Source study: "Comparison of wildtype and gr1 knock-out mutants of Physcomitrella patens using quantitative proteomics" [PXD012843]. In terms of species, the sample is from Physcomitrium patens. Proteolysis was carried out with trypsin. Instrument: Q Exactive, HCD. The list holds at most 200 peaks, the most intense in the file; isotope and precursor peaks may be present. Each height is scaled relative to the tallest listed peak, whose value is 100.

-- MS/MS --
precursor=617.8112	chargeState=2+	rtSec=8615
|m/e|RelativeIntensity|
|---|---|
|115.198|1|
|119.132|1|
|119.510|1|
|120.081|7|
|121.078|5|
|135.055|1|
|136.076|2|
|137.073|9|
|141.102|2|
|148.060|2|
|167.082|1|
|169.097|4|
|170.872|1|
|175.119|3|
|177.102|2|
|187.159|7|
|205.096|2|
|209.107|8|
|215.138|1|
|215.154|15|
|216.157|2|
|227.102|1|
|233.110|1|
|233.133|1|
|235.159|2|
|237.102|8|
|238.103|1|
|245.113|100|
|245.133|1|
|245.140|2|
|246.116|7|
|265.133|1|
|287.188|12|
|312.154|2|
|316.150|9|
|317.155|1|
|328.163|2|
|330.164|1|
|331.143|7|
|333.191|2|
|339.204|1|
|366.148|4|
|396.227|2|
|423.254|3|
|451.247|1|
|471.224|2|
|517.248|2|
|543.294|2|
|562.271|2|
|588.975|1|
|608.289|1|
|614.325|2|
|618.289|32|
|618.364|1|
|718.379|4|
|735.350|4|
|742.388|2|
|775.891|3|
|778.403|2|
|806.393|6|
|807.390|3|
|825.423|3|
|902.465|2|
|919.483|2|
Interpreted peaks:
y1 +E: 148.060
y2 +P: 245.113
y3 +A: 316.150
b3 +FAM[+15.9949]: 366.148
b8: 735.350
b9 +A: 806.393
y2-H2O: 227.102
b6-CH4SO: 543.294
b7-CH4SO: 614.325
b9-CH4SO: 742.388
AP-CO internal: 141.102
AP internal: 169.097
immonium F: 120.081
y2 isotope: 246.116
y3 isotope: 317.155
b9 isotope: 807.390
Best match: FAM[+15.9949]LGAAGAIAPE
P(correct): 0.99
Runners-up: none in contention
Modified residues: oxidation on M3 | Calculated monoisotopic mass: 1233.6064 Da | Precursor mass error: +1.2 ppm | Order not fixed by the main ion series: F1-M3, L4-G8